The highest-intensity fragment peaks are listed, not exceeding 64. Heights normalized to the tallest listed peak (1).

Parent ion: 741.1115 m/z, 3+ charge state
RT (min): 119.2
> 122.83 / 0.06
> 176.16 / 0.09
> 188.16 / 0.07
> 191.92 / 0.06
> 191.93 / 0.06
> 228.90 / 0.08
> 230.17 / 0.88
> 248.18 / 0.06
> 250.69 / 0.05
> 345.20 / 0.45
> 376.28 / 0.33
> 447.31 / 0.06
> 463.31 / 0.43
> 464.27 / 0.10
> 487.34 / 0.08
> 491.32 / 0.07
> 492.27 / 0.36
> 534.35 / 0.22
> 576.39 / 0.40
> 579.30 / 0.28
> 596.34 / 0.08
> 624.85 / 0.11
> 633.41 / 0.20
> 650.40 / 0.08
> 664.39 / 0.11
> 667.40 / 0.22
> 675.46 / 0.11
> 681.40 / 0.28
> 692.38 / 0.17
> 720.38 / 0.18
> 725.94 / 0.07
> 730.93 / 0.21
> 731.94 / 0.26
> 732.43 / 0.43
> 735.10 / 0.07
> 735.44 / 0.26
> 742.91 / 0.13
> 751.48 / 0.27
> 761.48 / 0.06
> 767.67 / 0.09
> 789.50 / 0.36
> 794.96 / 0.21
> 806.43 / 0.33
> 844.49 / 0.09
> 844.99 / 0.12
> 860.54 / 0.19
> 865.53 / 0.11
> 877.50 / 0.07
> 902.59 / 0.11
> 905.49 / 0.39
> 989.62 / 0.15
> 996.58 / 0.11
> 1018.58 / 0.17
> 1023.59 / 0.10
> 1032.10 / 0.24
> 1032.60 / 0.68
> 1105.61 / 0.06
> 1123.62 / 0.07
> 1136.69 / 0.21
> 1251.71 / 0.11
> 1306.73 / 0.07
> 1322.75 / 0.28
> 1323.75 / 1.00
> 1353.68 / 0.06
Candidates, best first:
#1 (tmt)-FDIDK(tmt)NGIVQVSAK(tmt), 0.98
Intensity explained: 34%
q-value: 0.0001
Protein's organism: Lacticaseibacillus rhamnosus
Precursor neutral mass: 2220.313 Da
Order not fixed by the main ion series: F1-D2, I3-D4, K5-N6
Peaks accounted for:
230.17  cleaved tag
492.27  b2
376.28  y1
681.40  b8++
751.48  y10++
735.44  precursor-NH3+++
534.35  y3
730.93  b9++
794.96  b10++
633.41  y4
860.54  y6
720.38  b4
844.99  b11++ isotope
624.85  b7++
865.53  y12++
464.27  a2
844.49  b11++
596.34  b6++
735.10  precursor-H2O+++
761.48  y5
447.31  y2
Likely also present: (tmt)-DFSINVISK(tmt), charge 2, m/z 740.94; its peaks: y2 463.31, y3 576.39, b3 579.30, y4 675.46, b4 692.38, y5 789.50, b5 806.43, y6 902.59, b6 905.49, y7 989.62, b7 1018.58, b8 1105.61, y8 1136.69

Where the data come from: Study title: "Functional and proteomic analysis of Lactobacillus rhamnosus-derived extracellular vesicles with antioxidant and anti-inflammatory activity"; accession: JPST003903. Organism(s): Lacticaseibacillus rhamnosus. Sample conditions: strain: BS-Pro-8 (KCTC 15876BP); material: bacterial vesicles (extracellular vesicles and cell-derived vesicles, pooled); method: TMT 6-plex, nano-LC C18, Orbitrap Exploris 480; tmt channels: extracellular vesicles and cell-derived vesicles. The proteins were cleaved with trypsin. The fragmentation method was HCD.